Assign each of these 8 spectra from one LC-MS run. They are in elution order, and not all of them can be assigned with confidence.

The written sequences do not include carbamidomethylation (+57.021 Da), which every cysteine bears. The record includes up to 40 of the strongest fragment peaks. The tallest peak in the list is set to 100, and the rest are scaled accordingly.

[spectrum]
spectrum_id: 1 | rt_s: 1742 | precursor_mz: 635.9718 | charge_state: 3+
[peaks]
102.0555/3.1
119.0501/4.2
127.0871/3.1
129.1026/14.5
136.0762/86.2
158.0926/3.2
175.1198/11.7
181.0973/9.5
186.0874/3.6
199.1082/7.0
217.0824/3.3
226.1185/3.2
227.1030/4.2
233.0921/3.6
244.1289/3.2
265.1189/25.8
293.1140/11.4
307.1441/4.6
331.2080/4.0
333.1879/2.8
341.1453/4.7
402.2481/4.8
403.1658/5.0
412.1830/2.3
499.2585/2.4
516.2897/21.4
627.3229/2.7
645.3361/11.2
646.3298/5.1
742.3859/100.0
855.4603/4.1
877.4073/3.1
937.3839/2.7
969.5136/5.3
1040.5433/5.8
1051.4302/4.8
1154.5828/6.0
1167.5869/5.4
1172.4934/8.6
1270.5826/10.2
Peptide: YEDTDKNANLPENAGVR
Confidence: 99%
Modifications: none
Monoisotopic mass: 1904.8864 Da
Error: +3.7 ppm
Bonds covered: 11 of 16
Protein match: Dipeptidase (HMPREF9195_00559, A0AA87NTU3)
Order not shown by the fragments: Y1-E2, D3-K6, G15-V16
Matched peaks: 102.0555 -> imm. E; 136.0762 -> imm. Y; 158.0926 -> y1-NH3+; 175.1198 -> y1+; 186.0874 -> int NA; 199.1082 -> int PE-CO; 217.0824 -> int DT; 227.1030 -> int PE; 244.1289 -> int DK; 265.1189 -> a2+; 293.1140 -> b2+; 331.2080 -> y3+; 341.1453 -> int PEN; 402.2481 -> y4+; 412.1830 -> int PENA; 499.2585 -> y5-NH3+; 516.2897 -> y5+; 627.3229 -> y6-H2O+; 645.3361 -> y6+; 742.3859 -> y7+; 855.4603 -> y8+; 937.3839 -> b8+; 969.5136 -> y9+; 1040.5433 -> y10+; 1051.4302 -> b9+; 1154.5828 -> y11+

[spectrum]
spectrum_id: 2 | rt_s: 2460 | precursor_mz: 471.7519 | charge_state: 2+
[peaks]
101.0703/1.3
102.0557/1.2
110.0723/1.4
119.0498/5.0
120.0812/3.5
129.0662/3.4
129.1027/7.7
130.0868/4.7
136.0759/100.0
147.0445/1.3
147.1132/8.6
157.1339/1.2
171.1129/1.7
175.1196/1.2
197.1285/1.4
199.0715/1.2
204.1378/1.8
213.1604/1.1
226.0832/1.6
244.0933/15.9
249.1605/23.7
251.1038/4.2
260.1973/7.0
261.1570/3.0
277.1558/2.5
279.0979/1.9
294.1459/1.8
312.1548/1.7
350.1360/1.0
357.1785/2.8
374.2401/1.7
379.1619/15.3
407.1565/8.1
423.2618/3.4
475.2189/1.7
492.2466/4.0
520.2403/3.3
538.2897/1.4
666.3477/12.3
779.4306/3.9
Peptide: YIENYIK
Confidence: 99%
Modifications: none
Monoisotopic mass: 941.4858 Da
Error: +3.6 ppm
Bonds covered: 5 of 6
Protein match: Mannonate dehydratase (uxuA, A0A1I3N4H4)
Order not shown by the fragments: E3-N4
Matched peaks: 102.0557 -> imm. E; 129.1027 -> y1-H2O+; 130.0868 -> y1-NH3+; 136.0759 -> imm. Y; 147.1132 -> y1+; 226.0832 -> int EN-H2O; 244.0933 -> int EN; 249.1605 -> a2+; 260.1973 -> y2+; 277.1558 -> b2+; 357.1785 -> int IEN; 407.1565 -> int ENY; 423.2618 -> y3+; 492.2466 -> a4+; 520.2403 -> b4+; 666.3477 -> y5+; 779.4306 -> y6+

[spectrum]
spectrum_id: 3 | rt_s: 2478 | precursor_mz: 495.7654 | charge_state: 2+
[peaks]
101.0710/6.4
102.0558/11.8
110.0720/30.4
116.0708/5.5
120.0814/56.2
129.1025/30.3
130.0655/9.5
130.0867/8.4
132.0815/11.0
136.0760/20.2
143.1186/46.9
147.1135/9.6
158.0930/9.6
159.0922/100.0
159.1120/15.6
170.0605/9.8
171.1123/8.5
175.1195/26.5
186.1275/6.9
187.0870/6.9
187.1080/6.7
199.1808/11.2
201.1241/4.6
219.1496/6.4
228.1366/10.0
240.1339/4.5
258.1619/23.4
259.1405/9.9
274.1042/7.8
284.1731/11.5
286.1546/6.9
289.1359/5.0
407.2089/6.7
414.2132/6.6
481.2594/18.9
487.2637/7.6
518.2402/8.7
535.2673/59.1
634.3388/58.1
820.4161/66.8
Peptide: AVWVQMTR
Confidence: 99%
Modifications: none
Monoisotopic mass: 989.5117 Da
Error: +4.6 ppm
Bonds covered: 5 of 7
Protein match: 4Fe4S-binding SPASM domain-containing protein (HMPREF9195_02110, A0AA87NKL4)
Order not shown by the fragments: A1-V2, M6-T7
Matched peaks: 101.0710 -> imm. Q; 143.1186 -> a2+; 158.0930 -> y1-NH3+; 159.0922 -> imm. W; 171.1123 -> b2+; 175.1195 -> y1+; 228.1366 -> int VQ; 258.1619 -> int VW-CO; 259.1405 -> y2-NH3+; 286.1546 -> int VW; 407.2089 -> y3+; 414.2132 -> int WVQ; 518.2402 -> y4-NH3+; 535.2673 -> y4+; 634.3388 -> y5+; 820.4161 -> y6+

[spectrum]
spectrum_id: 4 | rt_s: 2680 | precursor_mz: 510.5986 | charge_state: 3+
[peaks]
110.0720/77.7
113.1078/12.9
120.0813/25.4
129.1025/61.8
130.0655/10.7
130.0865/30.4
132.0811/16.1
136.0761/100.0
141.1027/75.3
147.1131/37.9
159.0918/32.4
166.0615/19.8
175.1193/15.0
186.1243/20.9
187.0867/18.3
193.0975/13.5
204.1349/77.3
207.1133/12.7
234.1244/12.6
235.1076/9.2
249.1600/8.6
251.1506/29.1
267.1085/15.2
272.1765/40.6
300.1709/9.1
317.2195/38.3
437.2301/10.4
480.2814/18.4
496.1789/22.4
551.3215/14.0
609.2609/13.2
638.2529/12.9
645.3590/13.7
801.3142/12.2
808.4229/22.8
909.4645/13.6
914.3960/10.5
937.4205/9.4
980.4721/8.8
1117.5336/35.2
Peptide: LWIHENDAAYLGK
Confidence: 99%
Modifications: none
Monoisotopic mass: 1528.7674 Da
Error: +4.3 ppm
Bonds covered: 8 of 12
Protein match: Metallo-beta-lactamase domain-containing protein (HMPREF9195_00817, A0AA87NTR6)
Order not shown by the fragments: L1-W2, E5-A8
Matched peaks: 110.0720 -> imm. H; 129.1025 -> y1-H2O+; 130.0865 -> y1-NH3+; 136.0761 -> imm. Y; 147.1131 -> y1+; 159.0918 -> imm. W; 186.1243 -> y2-H2O+; 204.1349 -> y2+; 207.1133 -> int AY-CO; 235.1076 -> int AY; 251.1506 -> int IH; 267.1085 -> int HE; 272.1765 -> a2+; 300.1709 -> b2+; 317.2195 -> y3+; 437.2301 -> int WIH; 480.2814 -> y4+; 496.1789 -> int HEND; 551.3215 -> y5+; 980.4721 -> y9+; 1117.5336 -> y10+

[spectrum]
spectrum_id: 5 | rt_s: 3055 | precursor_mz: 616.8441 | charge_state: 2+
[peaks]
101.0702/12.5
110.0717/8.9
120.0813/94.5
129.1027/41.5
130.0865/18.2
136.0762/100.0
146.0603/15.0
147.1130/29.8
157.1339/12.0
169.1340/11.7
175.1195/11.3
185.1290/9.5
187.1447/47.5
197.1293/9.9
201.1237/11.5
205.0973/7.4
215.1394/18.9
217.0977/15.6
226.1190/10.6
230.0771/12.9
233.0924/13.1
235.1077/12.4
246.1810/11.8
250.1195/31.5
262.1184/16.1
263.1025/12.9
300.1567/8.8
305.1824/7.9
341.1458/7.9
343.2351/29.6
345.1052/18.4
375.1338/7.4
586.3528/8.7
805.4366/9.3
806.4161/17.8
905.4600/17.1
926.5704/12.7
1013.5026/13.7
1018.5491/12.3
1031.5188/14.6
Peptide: TIIGEVIDSSAK
Confidence: 90%
Modifications: none
Monoisotopic mass: 1231.6660 Da
Error: +6.2 ppm
Bonds covered: 4 of 11
Protein match: Methyl-accepting transducer domain-containing protein (HMPREF9195_01724, A0AA87TEA7)
Order not shown by the fragments: T1-I2, G4-S9, S10-A11
Matched peaks: 129.1027 -> y1-H2O+; 130.0865 -> y1-NH3+; 147.1130 -> y1+; 187.1447 -> a2+; 197.1293 -> b2-H2O+; 201.1237 -> y2-NH3+; 215.1394 -> b2+; 300.1567 -> int IGE; 305.1824 -> y3+; 905.4600 -> y9+; 1018.5491 -> y10+

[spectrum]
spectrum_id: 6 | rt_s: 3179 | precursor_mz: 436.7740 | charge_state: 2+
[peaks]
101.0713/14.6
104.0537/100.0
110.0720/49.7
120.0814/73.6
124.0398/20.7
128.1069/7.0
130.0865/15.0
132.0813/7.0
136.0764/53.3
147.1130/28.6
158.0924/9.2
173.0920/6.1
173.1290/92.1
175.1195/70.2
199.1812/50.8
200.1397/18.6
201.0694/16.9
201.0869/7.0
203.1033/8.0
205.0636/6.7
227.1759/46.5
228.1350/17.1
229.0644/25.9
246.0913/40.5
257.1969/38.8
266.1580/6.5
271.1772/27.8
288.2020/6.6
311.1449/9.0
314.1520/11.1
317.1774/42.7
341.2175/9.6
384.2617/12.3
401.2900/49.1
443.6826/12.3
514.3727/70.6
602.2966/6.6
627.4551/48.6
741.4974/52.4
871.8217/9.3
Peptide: MNIILLR
Confidence: 99%
Modifications: none
Monoisotopic mass: 871.5313 Da
Error: +2.4 ppm
Bonds covered: 6 of 6
Protein match: Ribosomal RNA small subunit methyltransferase E (HMPREF9195_00085, A0AA87TFZ9)
Order not shown by the fragments: none
Matched peaks: 104.0537 -> imm. M; 158.0924 -> y1-NH3+; 175.1195 -> y1+; 199.1812 -> int II-CO; 200.1397 -> int NI-CO; 227.1759 -> int II; 228.1350 -> int NI; 229.0644 -> b2-NH3+; 246.0913 -> b2+; 271.1772 -> y2-NH3+; 288.2020 -> y2+; 341.2175 -> int NII; 384.2617 -> y3-NH3+; 401.2900 -> y3+; 514.3727 -> y4+; 627.4551 -> y5+; 741.4974 -> y6+

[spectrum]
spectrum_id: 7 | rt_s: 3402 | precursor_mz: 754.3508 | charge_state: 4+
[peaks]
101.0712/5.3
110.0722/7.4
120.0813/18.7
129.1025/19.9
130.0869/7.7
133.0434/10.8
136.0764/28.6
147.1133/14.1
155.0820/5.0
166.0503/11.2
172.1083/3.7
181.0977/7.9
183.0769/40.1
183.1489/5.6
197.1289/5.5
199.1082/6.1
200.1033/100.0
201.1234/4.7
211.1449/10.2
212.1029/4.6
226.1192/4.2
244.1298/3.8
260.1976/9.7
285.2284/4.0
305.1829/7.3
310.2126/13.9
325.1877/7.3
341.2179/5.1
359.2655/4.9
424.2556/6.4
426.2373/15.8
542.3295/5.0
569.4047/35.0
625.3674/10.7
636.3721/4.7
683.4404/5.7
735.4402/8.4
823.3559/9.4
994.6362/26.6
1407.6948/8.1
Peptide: DKLIEMTHLNETLYCCGIACSAEGTK
Confidence: 60%
Matched peaks: 110.0722 -> imm. H; 129.1025 -> y1-H2O+; 130.0869 -> y1-NH3+; 133.0434 -> imm. C(cam); 136.0764 -> imm. Y; 147.1133 -> y1+; 226.1192 -> b2-H2O+; 244.1298 -> b2+; 305.1829 -> y3+; 823.3559 -> y8+; 1407.6948 -> b12-H2O+

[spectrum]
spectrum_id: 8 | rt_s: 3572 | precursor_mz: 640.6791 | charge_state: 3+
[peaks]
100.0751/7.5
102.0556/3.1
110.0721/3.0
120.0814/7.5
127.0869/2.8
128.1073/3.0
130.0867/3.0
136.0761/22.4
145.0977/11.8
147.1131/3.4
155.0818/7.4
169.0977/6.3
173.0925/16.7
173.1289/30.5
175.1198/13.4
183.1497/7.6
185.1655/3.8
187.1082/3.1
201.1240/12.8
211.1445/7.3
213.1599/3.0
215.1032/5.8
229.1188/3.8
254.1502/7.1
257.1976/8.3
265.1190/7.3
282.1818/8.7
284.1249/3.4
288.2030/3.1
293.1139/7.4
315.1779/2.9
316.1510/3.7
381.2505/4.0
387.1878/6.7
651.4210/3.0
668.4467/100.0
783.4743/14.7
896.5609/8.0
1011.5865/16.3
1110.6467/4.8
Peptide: SIYEVPLMLEEGNLGKK
Confidence: 60%
Matched peaks: 102.0556 -> imm. E; 130.0867 -> y1-NH3+; 136.0761 -> imm. Y; 147.1131 -> y1+; 173.1289 -> a2+; 201.1240 -> b2+; 257.1976 -> y2-H2O+

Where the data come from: Proteins were digested with trypsin. Instrument = Q Exactive.